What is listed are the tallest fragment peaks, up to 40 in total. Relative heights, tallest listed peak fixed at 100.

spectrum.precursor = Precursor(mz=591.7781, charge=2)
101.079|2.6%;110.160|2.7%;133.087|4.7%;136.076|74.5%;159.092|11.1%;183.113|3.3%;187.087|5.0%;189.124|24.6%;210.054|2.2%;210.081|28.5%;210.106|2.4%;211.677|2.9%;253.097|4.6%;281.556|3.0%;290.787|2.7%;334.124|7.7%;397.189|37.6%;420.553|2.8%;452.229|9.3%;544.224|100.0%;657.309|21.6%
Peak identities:
* 189.124 = y2
* 397.189 = b3
* 544.224 = b4
* 657.309 = b5
* 183.113 = a2
* 334.124 = int WM[Oxidation]
* 136.076 = immonium Y
* 159.092 = immonium W
Call: [Gln->pyro-Glu]-QVWM[Oxidation]LSSYLG
Match probability: 0.90
Elemental formula: C55H79N11O16S | Share of listed intensity explained: 79% | Bonds covered: 4 of 9 | From protein: Metalloregulation DNA-binding stress protein (mrgA, P37960) | Species: Bacillus subtilis | Neutral mass: 1181.542 Da | Order not shown by the fragments: Q1-W3, S6-Y8, L9-G10

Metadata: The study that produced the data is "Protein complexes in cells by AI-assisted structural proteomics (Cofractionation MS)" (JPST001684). Taxon: Bacillus subtilis subsp. subtilis str. 168. Conditions of this sample: strain: 168. Proteins were digested with trypsin. Instrument | Q Exactive.